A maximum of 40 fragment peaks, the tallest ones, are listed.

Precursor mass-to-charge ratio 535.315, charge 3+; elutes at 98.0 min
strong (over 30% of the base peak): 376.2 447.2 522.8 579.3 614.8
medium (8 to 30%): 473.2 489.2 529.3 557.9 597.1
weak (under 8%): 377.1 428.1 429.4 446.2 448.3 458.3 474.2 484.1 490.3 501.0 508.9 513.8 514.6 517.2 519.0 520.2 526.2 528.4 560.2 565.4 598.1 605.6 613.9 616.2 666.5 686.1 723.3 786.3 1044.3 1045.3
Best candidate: [TMT6plex]-VSQLEEELAK[TMT6plex]
Confidence: 0.99
Not ruled out: n/a
Modifications: a TMT 6/10/11-plex tag on the N-terminus and a TMT 6/10/11-plex tag on K10
Explained intensity: 75%
Bonds covered: 5 of 9
From protein: Golgb1 protein (Golgb1, B2RWW2)
Taxon: Mus musculus
Observed mass: 1602.923 Da
Marked peaks: 376.2 (y(1)) | 447.2 (y(2)) | 560.2 (y(3)) | 786.3 (b(5)) | 458.3 (b(6)^2) | 1044.3 (b(7)) | 522.8 (b(7)^2) | 579.3 (b(8)^2) | 614.8 (b(9)^2) | 526.2 (b(3)-H2O) | 513.8 (b(7)-H2O^2) | 529.3 (precursor-H2O^3) | 377.1 (y(1) iso1) | 448.3 (y(2) iso1) | 1045.3 (b(7) iso1)

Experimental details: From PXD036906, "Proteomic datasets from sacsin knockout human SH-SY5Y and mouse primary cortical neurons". The sample was taken from Mus musculus. Enzyme: trypsin. Fragmentation type: CID. Low-resolution MS/MS; allow 0.5 m/z on fragment masses.